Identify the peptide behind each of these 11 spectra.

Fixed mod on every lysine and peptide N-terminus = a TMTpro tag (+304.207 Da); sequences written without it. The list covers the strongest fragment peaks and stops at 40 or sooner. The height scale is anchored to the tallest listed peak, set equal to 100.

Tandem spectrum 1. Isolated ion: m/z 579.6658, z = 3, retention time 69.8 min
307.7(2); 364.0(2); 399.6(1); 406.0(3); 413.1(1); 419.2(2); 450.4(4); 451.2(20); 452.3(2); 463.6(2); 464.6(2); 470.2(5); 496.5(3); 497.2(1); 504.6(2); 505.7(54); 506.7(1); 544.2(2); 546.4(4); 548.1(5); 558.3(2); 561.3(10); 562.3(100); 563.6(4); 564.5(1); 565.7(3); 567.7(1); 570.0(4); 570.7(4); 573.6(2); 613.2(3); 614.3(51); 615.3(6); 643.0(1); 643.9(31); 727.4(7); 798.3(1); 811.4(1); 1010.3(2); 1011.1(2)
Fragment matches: y1 +K = 451.2, y2 +Y = 614.3, y2²⁺ = 307.7, y3 +I = 727.4, b5²⁺ = 470.2, b6²⁺ +A = 505.7, b7²⁺ +I = 562.3, b8²⁺ +Y = 643.9, precursor-H2O³⁺ = 573.6, y1 iso1 = 452.3, y2 iso1 = 615.3
Candidate: SQYQQAIYK [99%]
Theoretical neutral mass: 1735.9754 Da; Bond coverage: 4 of 8; Species: Homo sapiens; Measured neutral mass: 1735.976 Da

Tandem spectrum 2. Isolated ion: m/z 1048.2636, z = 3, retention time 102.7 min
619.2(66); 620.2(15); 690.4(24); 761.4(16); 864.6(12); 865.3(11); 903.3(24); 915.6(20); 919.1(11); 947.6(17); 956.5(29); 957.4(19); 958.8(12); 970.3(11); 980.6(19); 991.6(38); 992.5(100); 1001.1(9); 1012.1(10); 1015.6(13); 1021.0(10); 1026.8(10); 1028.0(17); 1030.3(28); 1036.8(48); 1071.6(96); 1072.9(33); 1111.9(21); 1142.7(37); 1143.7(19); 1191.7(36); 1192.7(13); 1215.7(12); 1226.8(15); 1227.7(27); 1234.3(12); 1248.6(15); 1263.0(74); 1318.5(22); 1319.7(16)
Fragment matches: y3 +PAK = 619.2, y4 +A = 690.4, y5 +A = 761.4, y9 = 1071.6, b11 = 1318.5, b19²⁺ = 1001.1, b20²⁺ +A = 1036.8, b24²⁺ = 1191.7, b26²⁺ +AA = 1263.0, y17²⁺ or b16²⁺ = 864.6, y8-H2O or b18-H2O²⁺ = 956.5, y10 or y23²⁺ = 1142.7, y3 iso1 = 620.2, b11 iso1 = 1319.7
Candidate: LADPSAFVAAAPVAAATTAAPAAAAAPAK [90%]
Theoretical neutral mass: 3141.7683 Da; Bond coverage: 6 of 28; Species: Homo sapiens; Measured neutral mass: 3141.769 Da

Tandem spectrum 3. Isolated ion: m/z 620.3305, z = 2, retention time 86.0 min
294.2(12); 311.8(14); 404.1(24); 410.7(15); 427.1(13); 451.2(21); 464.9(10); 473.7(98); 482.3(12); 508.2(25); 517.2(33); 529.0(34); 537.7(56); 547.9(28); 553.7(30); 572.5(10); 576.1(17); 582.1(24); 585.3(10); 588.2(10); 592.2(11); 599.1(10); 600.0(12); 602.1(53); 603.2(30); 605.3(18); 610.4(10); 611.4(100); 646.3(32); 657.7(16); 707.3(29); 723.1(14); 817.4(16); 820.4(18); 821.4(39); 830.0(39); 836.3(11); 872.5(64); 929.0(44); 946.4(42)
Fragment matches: y2 +QF = 294.2, y6 = 723.1, y7 +L = 836.3, b1 +V = 404.1, b2 +L = 517.2, b3 +E = 646.3, b5 +GN = 817.4, b6 +E = 946.4, y5-H2O = 576.1, precursor-H2O²⁺ = 611.4
Candidate: VLEGNEQF [98%]
Theoretical neutral mass: 1238.6468 Da; Bond coverage: 5 of 7; Measured neutral mass: 1238.646 Da

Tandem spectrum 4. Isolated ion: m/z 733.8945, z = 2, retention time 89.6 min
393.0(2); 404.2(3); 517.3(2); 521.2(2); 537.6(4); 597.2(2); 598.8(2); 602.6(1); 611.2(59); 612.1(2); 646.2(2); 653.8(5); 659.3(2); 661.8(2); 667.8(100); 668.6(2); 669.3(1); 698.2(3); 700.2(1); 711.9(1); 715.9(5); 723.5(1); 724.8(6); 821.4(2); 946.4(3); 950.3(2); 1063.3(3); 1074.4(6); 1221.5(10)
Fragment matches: y4 = 521.2, y9 = 1063.3, b1 +V = 404.2, b6 = 946.4, b7 +Q = 1074.4, b8 +F = 1221.5, precursor-H2O²⁺ = 724.8
Candidate: VLEGNEQFIN [90%]
Theoretical neutral mass: 1465.7737 Da; Bond coverage: 4 of 9; Measured neutral mass: 1465.774 Da

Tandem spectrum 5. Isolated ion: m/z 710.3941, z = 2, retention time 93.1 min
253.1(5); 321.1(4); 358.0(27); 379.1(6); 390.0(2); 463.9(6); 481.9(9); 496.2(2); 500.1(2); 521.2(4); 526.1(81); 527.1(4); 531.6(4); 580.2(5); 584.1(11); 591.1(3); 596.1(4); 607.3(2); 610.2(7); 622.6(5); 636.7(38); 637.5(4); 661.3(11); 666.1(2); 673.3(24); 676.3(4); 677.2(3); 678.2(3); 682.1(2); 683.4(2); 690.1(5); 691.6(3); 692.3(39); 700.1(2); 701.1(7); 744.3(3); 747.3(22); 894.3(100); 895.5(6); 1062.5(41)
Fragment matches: y3 +PIE = 358.0, y5 +PA = 526.1, y6 +F = 673.3, y7 +A = 744.3, b4 = 676.3, b5 +A = 747.3, b6 +F = 894.3, b8 +PA = 1062.5, b2-H2O = 500.1, y5 iso1 = 527.1, b6 iso1 = 895.5
Candidate: VNSAAFPAPIE [85%]
Theoretical neutral mass: 1418.7730 Da; Bond coverage: 4 of 10; Measured neutral mass: 1418.774 Da

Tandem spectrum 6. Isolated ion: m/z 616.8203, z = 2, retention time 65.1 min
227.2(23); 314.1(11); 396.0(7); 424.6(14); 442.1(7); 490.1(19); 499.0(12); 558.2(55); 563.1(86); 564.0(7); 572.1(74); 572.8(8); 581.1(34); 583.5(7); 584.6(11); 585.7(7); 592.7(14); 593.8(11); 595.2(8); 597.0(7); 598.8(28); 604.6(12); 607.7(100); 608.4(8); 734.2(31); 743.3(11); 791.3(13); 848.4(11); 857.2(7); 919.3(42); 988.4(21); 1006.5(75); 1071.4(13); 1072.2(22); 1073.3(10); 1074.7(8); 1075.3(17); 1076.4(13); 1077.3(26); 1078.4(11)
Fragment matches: y2 +HA = 227.2, y3 +S = 314.1, y5 +GA = 442.1, y6 +G = 499.0, y8 +PF = 743.3, y9 +N = 857.2, b2 +AN = 490.1, b4 +PF = 734.2, b5 +G = 791.3, b6 +G = 848.4, b7 +A = 919.3, b8 +S = 1006.5, b9²⁺ +H = 572.1, b8-H2O = 988.4, precursor-H2O²⁺ = 607.7
Candidate: ANPFGGASHA [99%]
Theoretical neutral mass: 1231.6270 Da; Bond coverage: 8 of 9; Species: Homo sapiens; Measured neutral mass: 1231.626 Da

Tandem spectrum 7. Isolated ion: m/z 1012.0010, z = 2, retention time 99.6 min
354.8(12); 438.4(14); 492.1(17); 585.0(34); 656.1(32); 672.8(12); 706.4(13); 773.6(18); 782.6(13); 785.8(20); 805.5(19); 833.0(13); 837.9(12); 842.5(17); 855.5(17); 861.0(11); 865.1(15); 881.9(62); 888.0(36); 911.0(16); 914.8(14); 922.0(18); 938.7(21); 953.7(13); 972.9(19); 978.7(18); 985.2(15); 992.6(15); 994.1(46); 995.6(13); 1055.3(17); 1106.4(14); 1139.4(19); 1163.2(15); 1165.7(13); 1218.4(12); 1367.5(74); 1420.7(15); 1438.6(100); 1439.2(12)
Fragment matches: y5 = 585.0, y6 +A = 656.1, y12 = 1218.4, b4 = 706.4, b5 +V = 805.5, b8 +GDE = 1106.4, b9 +G = 1163.2, b11 +GF = 1367.5, b12 +A = 1438.6
Candidate: DATNVGDEGGFAPNILE [90%]
Theoretical neutral mass: 2021.9867 Da; Bond coverage: 6 of 16; Measured neutral mass: 2021.987 Da

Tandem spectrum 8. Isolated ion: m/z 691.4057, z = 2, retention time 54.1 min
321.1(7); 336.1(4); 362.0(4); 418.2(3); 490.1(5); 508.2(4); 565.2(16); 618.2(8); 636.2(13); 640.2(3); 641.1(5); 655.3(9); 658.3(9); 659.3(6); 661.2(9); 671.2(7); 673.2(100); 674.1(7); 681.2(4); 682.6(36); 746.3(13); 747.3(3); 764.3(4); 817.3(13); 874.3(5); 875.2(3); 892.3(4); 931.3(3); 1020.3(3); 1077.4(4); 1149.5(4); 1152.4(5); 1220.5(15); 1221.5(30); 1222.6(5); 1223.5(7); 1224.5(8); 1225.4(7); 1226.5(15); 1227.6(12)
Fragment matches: y2 +GK = 508.2, y3 +G = 565.2, y4 +A = 636.2, y5 +Q = 764.3, y6 +Q = 892.3, y7 +Q = 1020.3, b1 +G = 362.0, b2 +Q = 490.1, b3 +Q = 618.2, b4 +Q = 746.3, b5 +A = 817.3, b6 +G = 874.3, b7 +G = 931.3, precursor-H2O²⁺ = 682.6, b6 iso1 = 875.2
Candidate: GQQQAGGK [99%]
Theoretical neutral mass: 1380.7971 Da; Bond coverage: 7 of 7; Species: Homo sapiens; Measured neutral mass: 1380.797 Da

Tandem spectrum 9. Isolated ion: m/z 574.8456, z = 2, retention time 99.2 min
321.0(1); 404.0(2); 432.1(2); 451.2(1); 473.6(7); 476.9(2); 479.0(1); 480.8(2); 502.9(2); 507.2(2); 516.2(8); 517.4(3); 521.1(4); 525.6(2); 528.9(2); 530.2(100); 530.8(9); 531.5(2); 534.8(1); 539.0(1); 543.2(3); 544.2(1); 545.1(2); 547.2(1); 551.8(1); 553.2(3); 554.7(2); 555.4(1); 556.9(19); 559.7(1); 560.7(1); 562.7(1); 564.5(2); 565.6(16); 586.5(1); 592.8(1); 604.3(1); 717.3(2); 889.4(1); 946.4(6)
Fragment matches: y6 = 545.1, b4 = 717.3, b7 +GDG = 946.4, precursor-H2O²⁺ = 565.6
Candidate: VLSIGDGIA [90%]
Theoretical neutral mass: 1147.6773 Da; Bond coverage: 3 of 8; Species: Homo sapiens; Measured neutral mass: 1147.677 Da

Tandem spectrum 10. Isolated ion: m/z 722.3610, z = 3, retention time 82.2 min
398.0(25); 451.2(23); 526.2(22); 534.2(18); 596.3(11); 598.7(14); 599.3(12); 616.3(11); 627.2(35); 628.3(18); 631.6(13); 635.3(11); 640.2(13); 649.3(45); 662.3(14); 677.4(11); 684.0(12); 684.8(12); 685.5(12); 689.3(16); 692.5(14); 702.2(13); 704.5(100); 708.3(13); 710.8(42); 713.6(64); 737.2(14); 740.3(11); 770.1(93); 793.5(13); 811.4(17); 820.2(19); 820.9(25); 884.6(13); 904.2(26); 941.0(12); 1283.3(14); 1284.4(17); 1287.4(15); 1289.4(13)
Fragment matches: y3 +IEH = 398.0, y4 +Q = 526.2, y5 +T = 627.2, y6 +I = 740.3, y10²⁺ = 631.6, b3 +DIE = 662.3, b7²⁺ = 598.7, b8²⁺ +T = 649.3, b9²⁺ +Q = 713.6, b10²⁺ +I = 770.1, b11²⁺ +T = 820.2, b12²⁺ +Q = 884.6, b13²⁺ +I = 941.0, b9-H2O²⁺ = 704.5, b11-H2O²⁺ = 811.4, y5 iso1 = 628.3
Candidate: DIENQYETQITQIEH [90%]
Theoretical neutral mass: 2164.0609 Da; Bond coverage: 9 of 14; Species: Homo sapiens; Measured neutral mass: 2164.061 Da

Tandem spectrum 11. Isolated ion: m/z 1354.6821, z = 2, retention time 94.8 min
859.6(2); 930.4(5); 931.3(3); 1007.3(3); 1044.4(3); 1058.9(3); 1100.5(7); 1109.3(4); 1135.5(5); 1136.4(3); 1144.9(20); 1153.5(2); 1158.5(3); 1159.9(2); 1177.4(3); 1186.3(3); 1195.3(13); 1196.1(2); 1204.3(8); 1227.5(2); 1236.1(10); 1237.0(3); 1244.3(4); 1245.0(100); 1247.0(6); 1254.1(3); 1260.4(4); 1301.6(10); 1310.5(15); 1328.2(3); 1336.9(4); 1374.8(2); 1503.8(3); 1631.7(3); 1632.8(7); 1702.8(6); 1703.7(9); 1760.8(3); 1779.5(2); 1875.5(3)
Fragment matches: b5 = 859.6, b6 +A = 930.4, b7 +N = 1044.4, b8 +N = 1158.5, b12 = 1631.7, b13 +A = 1702.8, y18-H2O = 1760.8
Candidate: LVQDVANNTNEEAGDGTTTATVLA [90%]
Theoretical neutral mass: 2707.3473 Da; Bond coverage: 6 of 23; Species: Homo sapiens; Measured neutral mass: 2707.350 Da

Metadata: The sample derives from Homo sapiens. Sample details: strain: THP-1; material: cells, anti-FLAG immunoprecipitate; treatment: anti-FLAG pull-down; mixed bait: parental, FLAG-KANSL2, FLAG-KANSL3, FLAG-KAT8. For digestion, trypsin was used. Run on Orbitrap Fusion Lumos, fragmented with CID. Low-resolution MS/MS; allow 0.5 m/z on fragment masses.